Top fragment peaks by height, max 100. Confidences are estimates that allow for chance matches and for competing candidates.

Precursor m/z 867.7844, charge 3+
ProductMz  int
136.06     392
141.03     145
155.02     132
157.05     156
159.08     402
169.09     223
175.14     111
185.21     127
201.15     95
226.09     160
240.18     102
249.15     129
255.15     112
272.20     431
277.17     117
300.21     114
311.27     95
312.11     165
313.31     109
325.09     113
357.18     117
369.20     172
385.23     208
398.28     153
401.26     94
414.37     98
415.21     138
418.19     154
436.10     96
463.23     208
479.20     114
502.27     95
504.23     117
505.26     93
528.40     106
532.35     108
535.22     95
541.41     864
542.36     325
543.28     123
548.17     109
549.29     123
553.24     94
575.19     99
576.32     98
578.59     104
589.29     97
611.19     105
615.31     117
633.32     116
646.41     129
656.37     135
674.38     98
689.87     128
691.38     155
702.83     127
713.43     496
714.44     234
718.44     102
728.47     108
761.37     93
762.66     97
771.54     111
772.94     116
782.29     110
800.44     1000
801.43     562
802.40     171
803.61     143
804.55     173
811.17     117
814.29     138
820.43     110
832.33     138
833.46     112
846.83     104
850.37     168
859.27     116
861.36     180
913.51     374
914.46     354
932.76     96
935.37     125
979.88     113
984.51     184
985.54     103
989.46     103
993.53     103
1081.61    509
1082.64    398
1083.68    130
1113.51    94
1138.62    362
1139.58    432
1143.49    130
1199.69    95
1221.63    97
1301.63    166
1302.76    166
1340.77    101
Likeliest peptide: YLWIDLGAGPVDYGPALSGDGVLPR
How sure: high, 99%
Calculated mass: 2600.3275 Da
Bond coverage: 17 of 24
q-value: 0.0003
Observed mass: 2600.331 Da
Assigned peaks: y8 (800.44), y5 (541.41), y8 isotope (801.43), y11 (1081.61), y7 (713.43), y2 (272.20), imm. W (159.08), y11 isotope (1082.64), imm. Y (136.06), y9 (913.51), y12 (1138.62), y5 isotope (542.36), y7 isotope (714.44), b3 (463.23), y3 (385.23), y10 (984.51), b7 (861.36), y13 (1301.63), y13 isotope (1302.76), b5 (691.38), y6 (656.37), a2 (249.15), b2 (277.17), y2-NH3 (255.15), y1 (175.14), y10 isotope (985.54), b9 (989.46)

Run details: The specimen is from Solanum lycopersicum. Plastoglobules were isolated from chloroplasts of mature green tomato fruit and chromoplasts of ripe red fruit. Their proteomes were compared to test whether chromoplast plastoglobules act as a carotenoid biosynthesis platform. Two independent biological replicates were analysed per plastid type. The sample: strain: Micro-Tom; material: fruit plastoglobules. The proteins were cleaved with trypsin. Spectra from Orbitrap Exploris 480. Expect fragment mass errors of up to 0.5 m/z.